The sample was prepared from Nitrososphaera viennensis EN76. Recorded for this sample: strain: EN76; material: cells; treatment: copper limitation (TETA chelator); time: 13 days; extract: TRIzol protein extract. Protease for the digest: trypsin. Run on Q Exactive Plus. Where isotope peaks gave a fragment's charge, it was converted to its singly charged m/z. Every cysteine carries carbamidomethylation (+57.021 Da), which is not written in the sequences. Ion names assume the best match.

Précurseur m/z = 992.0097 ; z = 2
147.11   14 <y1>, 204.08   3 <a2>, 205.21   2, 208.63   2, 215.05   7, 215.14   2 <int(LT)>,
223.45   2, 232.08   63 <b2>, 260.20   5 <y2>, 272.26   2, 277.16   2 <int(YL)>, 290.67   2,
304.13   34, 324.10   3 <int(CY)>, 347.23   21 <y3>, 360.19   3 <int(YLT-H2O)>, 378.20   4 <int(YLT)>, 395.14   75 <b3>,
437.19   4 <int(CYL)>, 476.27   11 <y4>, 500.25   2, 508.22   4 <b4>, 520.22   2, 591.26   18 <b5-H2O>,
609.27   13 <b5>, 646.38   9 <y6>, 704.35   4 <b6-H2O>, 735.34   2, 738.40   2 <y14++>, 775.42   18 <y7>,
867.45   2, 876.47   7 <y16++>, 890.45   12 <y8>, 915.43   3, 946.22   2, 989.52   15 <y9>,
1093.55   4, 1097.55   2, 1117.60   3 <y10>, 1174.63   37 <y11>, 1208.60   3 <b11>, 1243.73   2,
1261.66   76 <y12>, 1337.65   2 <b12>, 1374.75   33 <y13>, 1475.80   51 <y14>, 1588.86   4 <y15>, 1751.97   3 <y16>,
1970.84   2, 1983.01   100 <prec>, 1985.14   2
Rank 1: ACYLTLSGKVDEGLESLK - 0.99
Elemental formula: C86H143N21O30S
Calculated mass: 1982.0030 Da
Intensity explained: 89%
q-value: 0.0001
Organism: Nitrososphaera viennensis
Neutral mass: 1982.005 Da